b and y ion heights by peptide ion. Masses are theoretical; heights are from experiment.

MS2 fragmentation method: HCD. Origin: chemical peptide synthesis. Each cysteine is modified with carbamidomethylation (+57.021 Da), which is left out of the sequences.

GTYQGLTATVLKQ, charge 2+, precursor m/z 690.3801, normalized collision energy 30
mz 147.08 ab 65 assignment y1
mz 159.08 ab 9 assignment b2
mz 275.17 ab 78 assignment y2
mz 322.14 ab 7 assignment b3
mz 388.26 ab 37 assignment y3
mz 450.20 ab 8 assignment b4
mz 487.32 ab 17 assignment y4
mz 507.22 ab 5 assignment b5
mz 529.81 ab 6 assignment y10++
mz 588.37 ab 21 assignment y5
mz 611.35 ab 4 assignment y11++
mz 659.41 ab 23 assignment y6
mz 721.35 ab 4 assignment b7
mz 760.46 ab 57 assignment y7
mz 873.54 ab 17 assignment y8
mz 930.56 ab 100 assignment y9
mz 1058.62 ab 22 assignment y10
mz 1221.68 ab 7 assignment y11

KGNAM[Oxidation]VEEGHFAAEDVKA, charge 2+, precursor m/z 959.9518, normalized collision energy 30
mz 186.12 ab 1 assignment b2
mz 218.15 ab 34 assignment y2
mz 300.17 ab 4 assignment b3
mz 317.22 ab 25 assignment y3
mz 371.20 ab 5 assignment b4
mz 432.25 ab 11 assignment y4
mz 518.24 ab 3 assignment b5
mz 535.24 ab 15 assignment b10++
mz 561.29 ab 7 assignment y5
mz 608.77 ab 12 assignment b11++
mz 617.31 ab 7 assignment b6
mz 632.33 ab 10 assignment y6
mz 644.29 ab 21 assignment b12++
mz 679.81 ab 15 assignment b13++
mz 703.36 ab 8 assignment y7
mz 744.33 ab 15 assignment b14++
mz 746.35 ab 7 assignment b7
mz 801.85 ab 100 assignment b15++
mz 810.37 ab 1 assignment y15++
mz 850.43 ab 7 assignment y8
mz 851.38 ab 33 assignment b16++
mz 875.39 ab 4 assignment b8
mz 895.90 ab 7 assignment y17++
mz 915.43 ab 21 assignment b17++
mz 932.41 ab 3 assignment b9
mz 987.49 ab 3 assignment y9
mz 1044.51 ab 7 assignment y10
mz 1069.47 ab 7 assignment b10
mz 1173.55 ab 4 assignment y11
mz 1216.54 ab 5 assignment b11
mz 1287.58 ab 4 assignment b12
mz 1302.60 ab 5 assignment y12
mz 1358.62 ab 3 assignment b13
mz 1401.66 ab 4 assignment y13
mz 1602.69 ab 3 assignment b15

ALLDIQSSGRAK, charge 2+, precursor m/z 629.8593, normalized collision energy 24
mz 147.11 ab 7 assignment y1
mz 185.13 ab 39 assignment b2
mz 218.15 ab 5 assignment y2
mz 298.21 ab 15 assignment b3
mz 374.25 ab 2 assignment y3
mz 413.24 ab 60 assignment b4
mz 423.74 ab 18 assignment y8++
mz 431.27 ab 8 assignment y4
mz 481.26 ab 30 assignment y9++
mz 518.30 ab 18 assignment y5
mz 521.29 ab 4 assignment b10++
mz 526.32 ab 22 assignment b5
mz 537.80 ab 100 assignment y10++
mz 556.81 ab 2 assignment b11++
mz 594.34 ab 16 assignment y11++
mz 605.34 ab 57 assignment y6
mz 654.38 ab 12 assignment b6
mz 733.40 ab 94 assignment y7
mz 741.41 ab 5 assignment b7
mz 846.48 ab 41 assignment y8
mz 961.51 ab 58 assignment y9
mz 1041.57 ab 6 assignment b10
mz 1074.59 ab 32 assignment y10
mz 1112.61 ab 10 assignment b11

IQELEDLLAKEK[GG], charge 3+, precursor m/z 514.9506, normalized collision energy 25
mz 242.15 ab 41 assignment b2
mz 261.16 ab 9 assignment y1
mz 295.17 ab 5 assignment y4++
mz 351.71 ab 22 assignment y5++
mz 371.19 ab 15 assignment b3
mz 390.20 ab 8 assignment y2
mz 408.25 ab 4 assignment y6++
mz 465.77 ab 2 assignment y7++
mz 484.28 ab 8 assignment b4
mz 518.29 ab 26 assignment y3
mz 530.29 ab 4 assignment y8++
mz 586.83 ab 5 assignment y9++
mz 589.33 ab 100 assignment y4
mz 613.32 ab 4 assignment b5
mz 641.85 ab 1 assignment b11++
mz 651.35 ab 19 assignment y10++
mz 702.41 ab 36 assignment y5
mz 728.35 ab 38 assignment b6
mz 815.50 ab 3 assignment y6
mz 841.43 ab 24 assignment b7
mz 930.53 ab 4 assignment y7
mz 954.51 ab 1 assignment b8
mz 1059.57 ab 3 assignment y8

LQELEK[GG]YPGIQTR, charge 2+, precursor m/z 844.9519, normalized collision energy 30
mz 175.12 ab 4 assignment y1
mz 242.15 ab 29 assignment b2
mz 276.17 ab 4 assignment y2
mz 371.19 ab 30 assignment b3
mz 404.23 ab 11 assignment y3
mz 484.28 ab 6 assignment b4
mz 517.31 ab 2 assignment y4
mz 538.80 ab 1 assignment y8++
mz 574.33 ab 6 assignment y5
mz 603.32 ab 1 assignment y9++
mz 613.32 ab 5 assignment b5
mz 659.86 ab 2 assignment y10++
mz 671.38 ab 100 assignment y6
mz 724.38 ab 3 assignment y11++
mz 834.45 ab 49 assignment y7
mz 855.46 ab 6 assignment b6
mz 1018.52 ab 6 assignment b7
mz 1076.58 ab 23 assignment y8
mz 1205.63 ab 22 assignment y9
mz 1285.68 ab 1 assignment b10
mz 1318.71 ab 12 assignment y10
mz 1447.75 ab 13 assignment y11

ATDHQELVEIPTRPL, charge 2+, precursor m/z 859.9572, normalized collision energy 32
mz 229.15 ab 8 assignment y2
mz 385.26 ab 3 assignment y3
mz 398.19 ab 3 assignment b7++
mz 425.18 ab 28 assignment b4
mz 486.30 ab 3 assignment y4
mz 553.24 ab 33 assignment b5
mz 583.36 ab 100 assignment y5
mz 682.28 ab 36 assignment b6
mz 696.44 ab 40 assignment y6
mz 716.40 ab 22 assignment y12++
mz 745.88 ab 7 assignment b13++
mz 773.91 ab 4 assignment y13++
mz 794.41 ab 2 assignment b14++
mz 795.36 ab 26 assignment b7
mz 824.44 ab 3 assignment y14++
mz 825.48 ab 44 assignment y7
mz 894.43 ab 19 assignment b8
mz 924.55 ab 42 assignment y8
mz 1023.47 ab 22 assignment b9
mz 1037.64 ab 35 assignment y9
mz 1136.56 ab 15 assignment b10
mz 1166.68 ab 46 assignment y10
mz 1294.74 ab 35 assignment y11
mz 1431.80 ab 2 assignment y12

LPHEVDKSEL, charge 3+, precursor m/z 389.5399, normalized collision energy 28
mz 132.10 ab 9 assignment y1
mz 261.14 ab 2 assignment y2
mz 348.20 ab 4 assignment b3
mz 476.27 ab 5 assignment y4
mz 477.25 ab 4 assignment b4
mz 478.74 ab 61 assignment y8++
mz 518.26 ab 20 assignment b9++
mz 527.26 ab 100 assignment y9++
mz 591.30 ab 11 assignment y5
mz 690.37 ab 10 assignment y6
mz 819.41 ab 24 assignment y7
mz 956.47 ab 6 assignment y8